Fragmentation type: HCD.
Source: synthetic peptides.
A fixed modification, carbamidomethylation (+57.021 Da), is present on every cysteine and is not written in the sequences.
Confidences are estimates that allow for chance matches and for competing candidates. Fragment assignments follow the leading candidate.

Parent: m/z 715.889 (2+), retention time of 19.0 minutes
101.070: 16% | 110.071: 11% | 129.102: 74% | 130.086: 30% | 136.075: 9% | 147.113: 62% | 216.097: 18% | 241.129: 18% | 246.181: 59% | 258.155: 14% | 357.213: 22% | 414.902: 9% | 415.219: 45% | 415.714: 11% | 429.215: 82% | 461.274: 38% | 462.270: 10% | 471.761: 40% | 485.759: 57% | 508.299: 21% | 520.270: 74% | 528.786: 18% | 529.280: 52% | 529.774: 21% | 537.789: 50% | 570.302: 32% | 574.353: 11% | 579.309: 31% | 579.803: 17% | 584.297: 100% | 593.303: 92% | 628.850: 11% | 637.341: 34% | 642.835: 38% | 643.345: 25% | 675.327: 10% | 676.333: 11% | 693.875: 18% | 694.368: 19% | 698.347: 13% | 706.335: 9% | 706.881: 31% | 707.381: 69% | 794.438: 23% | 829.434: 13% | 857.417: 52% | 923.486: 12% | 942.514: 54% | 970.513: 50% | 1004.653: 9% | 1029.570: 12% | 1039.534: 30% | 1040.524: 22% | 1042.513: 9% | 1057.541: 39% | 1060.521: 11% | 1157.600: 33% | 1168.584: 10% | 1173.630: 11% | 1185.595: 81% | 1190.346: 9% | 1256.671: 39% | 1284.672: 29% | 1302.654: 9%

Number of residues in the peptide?
Peptide length = 12 residues.

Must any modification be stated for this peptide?
None to report.

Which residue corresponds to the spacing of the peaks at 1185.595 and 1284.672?
A difference of 99.077 is observed; it matches valine (V), residue mass 99.068.

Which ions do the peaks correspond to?
101.070 [imm(Q)], 110.071 [imm(H)], 129.102 [y1-H2O], 130.086 [y1-NH3], 136.075 [imm(Y)], 147.113 [y1], 216.097 [internal SQ], 241.129 [b2-NH3], 246.181 [y2], 258.155 [b2], 357.213 [y3-NH3], 429.215 [b7 2+], 461.274 [y4], 485.759 [b8 2+], 508.299 [b4], 520.270 [b9-H2O 2+], 529.280 [b9 2+], 574.353 [y5], 584.297 [b10-H2O 2+], 593.303 [b10 2+], 637.341 [b5], 642.835 [b11 2+], 694.368 [b6], 706.881 [precursor-H2O 2+], 707.381 [precursor-NH3 2+], 794.438 [y7], 829.434 [a7], 857.417 [b7], 923.486 [y8], 942.514 [a8], 970.513 [b8], 1039.534 [b9-H2O], 1040.524 [b9-NH3], 1042.513 [y9-H2O], 1057.541 [b9], 1157.600 [a10], 1168.584 [b10-NH3], 1173.630 [y10], 1185.595 [b10], 1256.671 [a11], 1284.672 [b11]

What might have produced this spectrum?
{"TRIHEGYISQVK": "99%"}

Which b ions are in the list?
b2, b4, b5, b6, b7, b8, b9, b10 and b11.

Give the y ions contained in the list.
y1, y2, y4, y5, y7, y8 and y10.

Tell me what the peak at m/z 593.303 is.
The peak at m/z 593.303 belongs to b10 2+, i.e. the first 10 residues (TRIHEGYISQ), charge 2+.

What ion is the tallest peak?
For m/z 584.297, the assignment is b10-H2O 2+: the first 10 residues (TRIHEGYISQ), charge 2+ after loss of water.